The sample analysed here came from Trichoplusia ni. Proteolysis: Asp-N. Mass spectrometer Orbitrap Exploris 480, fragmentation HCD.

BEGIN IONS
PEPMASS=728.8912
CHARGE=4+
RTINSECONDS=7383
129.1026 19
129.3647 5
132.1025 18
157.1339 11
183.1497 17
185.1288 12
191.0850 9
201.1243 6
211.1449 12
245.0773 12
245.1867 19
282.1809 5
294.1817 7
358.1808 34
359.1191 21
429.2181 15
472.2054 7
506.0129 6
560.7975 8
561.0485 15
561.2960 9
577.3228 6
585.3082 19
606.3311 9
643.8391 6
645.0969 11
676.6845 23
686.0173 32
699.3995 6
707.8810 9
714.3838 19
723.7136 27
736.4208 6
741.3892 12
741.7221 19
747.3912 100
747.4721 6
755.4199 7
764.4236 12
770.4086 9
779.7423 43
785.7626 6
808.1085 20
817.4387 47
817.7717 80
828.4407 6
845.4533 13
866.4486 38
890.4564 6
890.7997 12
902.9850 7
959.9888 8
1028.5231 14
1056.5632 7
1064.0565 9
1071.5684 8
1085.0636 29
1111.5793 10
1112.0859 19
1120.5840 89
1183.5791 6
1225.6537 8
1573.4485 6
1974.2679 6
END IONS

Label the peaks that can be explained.
132.10 y1
245.19 y2
245.08 b2
359.12 b3
472.21 b4
1056.56 b9
643.84 b11^2
707.88 b12^2
764.42 b13^2
959.99 b16^2
1028.52 b17^2
686.02 b17^3
1085.06 b18^2
723.71 b18^3
1120.58 b19^2
747.39 b19^3
779.74 b20^3
1225.65 b21^2
817.44 b21^3
866.45 b22^3
755.42 b13-H2O^2
1111.58 b19-H2O^2
157.13 int LA-CO
183.15 int PL-CO
185.13 int LA
211.14 int PL
282.18 int LAP
358.18 int PLM(ox)
429.22 int APLM(ox)
817.77 b21^3 M+1
1112.09 b19-H2O^2 M+1

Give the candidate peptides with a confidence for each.
DENIKTKNITEKIEFDHLAPLM(ox)ALL [confident]

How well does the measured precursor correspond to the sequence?
Compared with the calculated m/z (728.8914), the error amounts to -0.3 ppm.

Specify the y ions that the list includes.
y1 and y2.